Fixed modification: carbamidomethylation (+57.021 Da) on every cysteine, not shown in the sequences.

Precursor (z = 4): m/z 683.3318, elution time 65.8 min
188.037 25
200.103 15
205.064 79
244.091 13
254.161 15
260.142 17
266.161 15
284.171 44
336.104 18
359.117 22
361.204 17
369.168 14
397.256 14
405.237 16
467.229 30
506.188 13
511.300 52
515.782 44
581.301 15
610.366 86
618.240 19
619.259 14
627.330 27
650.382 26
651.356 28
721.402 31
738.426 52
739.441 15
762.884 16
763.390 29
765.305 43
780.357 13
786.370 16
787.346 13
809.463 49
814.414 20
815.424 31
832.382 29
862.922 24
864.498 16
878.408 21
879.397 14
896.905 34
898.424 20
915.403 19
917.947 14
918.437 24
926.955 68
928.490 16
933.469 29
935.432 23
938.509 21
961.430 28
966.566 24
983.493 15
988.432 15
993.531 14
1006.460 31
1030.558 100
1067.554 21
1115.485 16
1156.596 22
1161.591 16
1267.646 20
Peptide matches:
1. MKDQDFLGAAEKEAEEEAQVNLHK (0.99)
Modified residues: none; Elemental formula: C116H184N32O42S; Precursor mass error: +0.5 ppm; Matched intensity: 52%; Backbone bonds with an ion: 15 of 23; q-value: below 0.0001; Protein: Uncharacterized protein (Esi_0020_0173, D8LI03); Residues the ladder does not order: M1-K2, D3-F6, A10-E11, K12-E13, A14-E15, H23-K24
Peak assignments:
m/z 200.103: int AQ
m/z 244.091: int DQ
m/z 260.142: b2+
m/z 266.161: y2-H2O+
m/z 284.171: y2+
m/z 359.117: int DQD
m/z 361.204: y6-NH3++
m/z 397.256: y3+
m/z 405.237: y7++
m/z 506.188: int DQDF
m/z 511.300: y4+
m/z 610.366: y5+
m/z 721.402: y6-NH3+
m/z 738.426: y6+
m/z 762.884: y13++
m/z 763.390: y13++ iso1
m/z 809.463: y7+
m/z 832.382: b15++
m/z 862.922: y15++
m/z 878.408: b7+
m/z 896.905: b16++
m/z 917.947: y17-H2O++
m/z 918.437: y17-NH3++
m/z 926.955: y17++
m/z 935.432: b8+
m/z 938.509: y8+
m/z 961.430: b17++
m/z 983.493: y18++
m/z 988.432: b18-NH3++
m/z 1006.460: b9+
m/z 1067.554: y9+
m/z 1267.646: y11+

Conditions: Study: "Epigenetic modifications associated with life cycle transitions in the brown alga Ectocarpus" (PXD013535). The biological source of the sample is Ectocarpus siliculosus. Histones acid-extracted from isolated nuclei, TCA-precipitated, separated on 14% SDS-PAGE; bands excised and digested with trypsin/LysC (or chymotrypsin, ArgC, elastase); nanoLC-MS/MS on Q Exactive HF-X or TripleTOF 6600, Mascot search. Sample conditions: strain: Ec32; material: histones from isolated nuclei; extract: acid-extracted histones, SDS-PAGE gel band, protease digest. Digestion protease: trypsin. Peptides were fragmented with HCD and the spectra were recorded on Q Exactive HF-X.